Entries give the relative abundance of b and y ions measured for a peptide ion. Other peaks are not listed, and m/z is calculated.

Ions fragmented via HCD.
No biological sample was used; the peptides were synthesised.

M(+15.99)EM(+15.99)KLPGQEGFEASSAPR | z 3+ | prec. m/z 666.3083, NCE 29
172.108|5 "y3++"
175.119|3 "y1+"
259.140|1 "y5++"
272.172|16 "y2+"
277.085|12 "b2+"
343.209|13 "y3+"
359.180|2 "y7++"
424.121|10 "b3+"
430.241|26 "y4+"
432.714|3 "y8++"
461.225|1 "y9++"
474.220|9 "b8++"
517.273|69 "y5+"
525.746|3 "y10++"
538.741|15 "b9++"
552.216|12 "b4+"
567.252|21 "b10++"
588.310|100 "y6+"
589.775|2 "y11++"
618.286|4 "y12++"
640.786|9 "b11++"
665.300|52 "b5+"
666.813|52 "y13++"
705.307|7 "b12++"
717.353|86 "y7+"
723.355|3 "y14++"
740.826|3 "b13++"
762.352|3 "b6+"
787.402|4 "y15++"
819.374|9 "b7+"
860.920|4 "y16++"
864.421|29 "y8+"
921.442|67 "y9+"
925.441|3 "y17++"
947.432|10 "b8+"
1050.485|28 "y10+"
1076.475|4 "b9+"
1133.497|9 "b10+"
1178.544|2 "y11+"
1235.565|6 "y12+"
1280.565|1 "b11+"
1332.618|8 "y13+"

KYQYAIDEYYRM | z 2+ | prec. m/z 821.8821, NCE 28
292.166|30 "b2+"
420.224|36 "b3+"
583.287|22 "b4+"
632.286|26 "y4+"
654.325|17 "b5+"
747.357|27 "b11++"
761.329|51 "y5+"
767.409|15 "b6+"
876.356|71 "y6+"
882.436|13 "b7+"
989.440|55 "y7+"
1060.477|89 "y8+"
1223.540|100 "y9+"
1351.599|55 "y10+"
1514.662|24 "y11+"

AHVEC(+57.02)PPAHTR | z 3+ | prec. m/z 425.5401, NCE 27
175.119|6 "y1+"
207.116|9 "y3++"
209.103|100 "b2+"
276.167|10 "y2+"
291.161|10 "y5++"
299.126|6 "b5++"
308.172|21 "b3+"
339.688|75 "y6++"
347.652|9 "b6++"
396.179|6 "b7++"
413.226|34 "y3+"
419.703|42 "y7++"
437.214|11 "b4+"
484.263|26 "y4+"
500.227|1 "b9++"
533.759|32 "y9++"
581.315|80 "y5+"
597.245|48 "b5+"
602.288|4 "y10++"
678.368|86 "y6+"
694.298|4 "b6+"
791.350|1 "b7+"
838.399|19 "y7+"
862.388|3 "b8+"
967.441|4 "y8+"

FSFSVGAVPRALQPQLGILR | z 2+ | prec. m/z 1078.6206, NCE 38
175.119|100 "y1+"
235.108|47 "b2+"
288.203|15 "y2+"
382.176|12 "b3+"
458.309|16 "y4+"
469.208|21 "b4+"
571.393|12 "y5+"
681.422|31 "y12++"
696.335|8 "b7+"
796.504|54 "y7+"
844.520|8 "y16++"
888.036|10 "y17++"
924.562|20 "y8+"
961.570|10 "y18++"
1037.647|13 "y9+"
1048.557|9 "b10+"
1108.684|33 "y10+"
1119.595|8 "b11+"
1232.679|9 "b12+"
1360.737|34 "b13+"

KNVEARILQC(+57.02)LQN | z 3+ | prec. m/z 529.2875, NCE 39
133.061|100 "y1+"
243.145|7 "b2+"
261.119|7 "y2+"
342.214|7 "b3+"
349.701|10 "b6++"
406.243|11 "b7++"
462.785|30 "b8++"
526.814|54 "b9++"
542.293|3 "b5+"
606.830|27 "b10++"
663.372|4 "b11++"
698.394|8 "b6+"
811.478|8 "b7+"
924.562|19 "b8+"
1052.621|12 "b9+"
1212.652|4 "b10+"
1325.736|3 "b11+"

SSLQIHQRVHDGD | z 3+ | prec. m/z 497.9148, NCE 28
134.045|3 "y1+"
175.071|25 "b2+"
191.066|3 "y2+"
288.155|2 "b3+"
306.093|3 "y3+"
349.664|1 "y6++"
413.694|4 "y7++"
416.214|3 "b4+"
443.152|9 "y4+"
475.762|1 "b8++"
482.223|38 "y8++"
525.296|1 "b9++"
529.298|1 "b5+"
538.765|45 "y9++"
542.221|3 "y5+"
602.794|50 "y10++"
651.339|7 "b11++"
659.337|100 "y11++"
666.357|1 "b6+"
679.850|1 "b12++"
698.322|5 "y6+"
702.853|38 "y12++"
826.380|11 "y7+"
963.439|10 "y8+"
1076.523|4 "y9+"

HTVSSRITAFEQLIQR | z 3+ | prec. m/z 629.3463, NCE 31
175.119|20 "y1+"
239.114|29 "b2+"
303.178|3 "y2+"
416.262|4 "y3+"
615.317|3 "b11++"
657.404|4 "y5+"
679.347|10 "b12++"
774.928|31 "y13++"
786.447|9 "y6+"
824.462|98 "y14++"
874.986|100 "y15++"
933.515|4 "y7+"
1105.600|3 "y9+"
1218.684|3 "y10+"

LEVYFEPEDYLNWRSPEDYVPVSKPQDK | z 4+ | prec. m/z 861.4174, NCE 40
147.113|2 "y1+"
243.134|100 "b2+"
262.140|12 "y2+"
342.202|21 "b3+"
351.693|1 "y6++"
390.198|8 "y3+"
401.227|1 "y7++"
449.753|13 "y8++"
487.251|83 "y4+"
499.287|1 "y9++"
505.266|1 "b4+"
615.346|6 "y5+"
652.334|1 "b5+"
702.378|14 "y6+"
801.446|4 "y7+"
872.947|1 "y15++"
898.499|26 "y8+"
965.987|1 "y16++"
997.568|1 "y9+"
1023.008|1 "y17++"
1034.489|1 "y25+++"
1079.550|1 "y18++"
1160.631|1 "y10+"
1161.082|1 "y19++"
1218.595|1 "y20++"
1275.658|1 "y11+"
1331.643|1 "y22++"
1404.701|1 "y12+"
1501.753|1 "y13+"

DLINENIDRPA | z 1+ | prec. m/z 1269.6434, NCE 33
187.108|7 "y2+"
229.118|7 "b2+"
342.202|6 "b3+"
343.209|100 "y3+"
456.245|5 "b4+"
458.236|4 "y4+"
571.320|4 "y5+"
585.288|9 "b5+"
685.363|24 "y6+"
699.331|7 "b6+"
812.415|6 "b7+"
814.405|4 "y7+"
927.442|1 "b8+"
928.448|3 "y8+"
1041.532|3 "y9+"
1083.543|21 "b9+"
1154.616|40 "y10+"
1180.596|2 "b10+"

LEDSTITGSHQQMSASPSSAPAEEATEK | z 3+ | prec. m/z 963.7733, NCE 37
147.113|12 "y1+"
243.134|37 "b2+"
276.155|10 "y2+"
358.161|26 "b3+"
377.203|20 "y3+"
437.711|10 "y8++"
445.193|7 "b4+"
448.240|27 "y4+"
546.241|6 "b5+"
577.283|21 "y5+"
608.788|2 "y12++"
652.304|3 "y13++"
706.325|18 "y6+"
777.362|13 "y7+"
837.375|2 "b16++"
874.415|100 "y8+"
929.418|2 "b18++"
945.452|18 "y9+"
1032.484|15 "y10+"
1041.485|5 "b10+"
1119.516|18 "y11+"
1169.543|4 "b11+"
1216.569|32 "y12+"
1297.602|6 "b12+"
1303.601|6 "y13+"
1374.638|2 "y14+"
1428.642|3 "b13+"
1461.670|3 "y15+"

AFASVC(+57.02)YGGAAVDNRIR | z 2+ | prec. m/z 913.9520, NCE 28
175.119|20 "y1+"
219.113|8 "b2+"
290.150|7 "b3+"
377.182|7 "b4+"
514.783|2 "y10++"
558.347|100 "y4+"
596.315|3 "y11++"
673.374|6 "y5+"
676.330|11 "y12++"
725.865|7 "y13++"
769.381|8 "y14++"
804.899|14 "y15++"
878.433|3 "y16++"
971.538|3 "y9+"
984.424|3 "b10+"
1028.560|9 "y10+"
1191.623|5 "y11+"
1269.557|16 "b13+"
1351.654|6 "y12+"
1652.785|3 "b16+"

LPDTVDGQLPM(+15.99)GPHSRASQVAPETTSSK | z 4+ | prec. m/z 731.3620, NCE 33
147.113|41 "y1+"
211.144|33 "b2+"
234.145|25 "y2+"
321.177|22 "y3+"
326.171|19 "b3+"
375.187|17 "y7++"
410.706|5 "y8++"
422.225|16 "y4+"
427.219|19 "b4+"
523.272|29 "y5+"
524.269|9 "y10++"
526.287|8 "b5+"
641.314|35 "b6+"
652.315|10 "y6+"
661.990|70 "y19+++"
681.355|8 "y13++"
698.336|14 "b7+"
699.685|14 "y20+++"
724.871|18 "y14++"
725.360|26 "b21+++"
749.368|100 "y7+"
761.378|11 "y22+++"
793.400|8 "y15++"
799.720|19 "y23+++"
820.405|36 "y8+"
826.394|33 "b8+"
841.926|22 "y16++"
866.426|13 "y25+++"
870.437|36 "y17++"
919.473|16 "y9+"
938.455|9 "b18++"
943.955|11 "y18++"
992.481|82 "y19++"
1049.023|13 "y20++"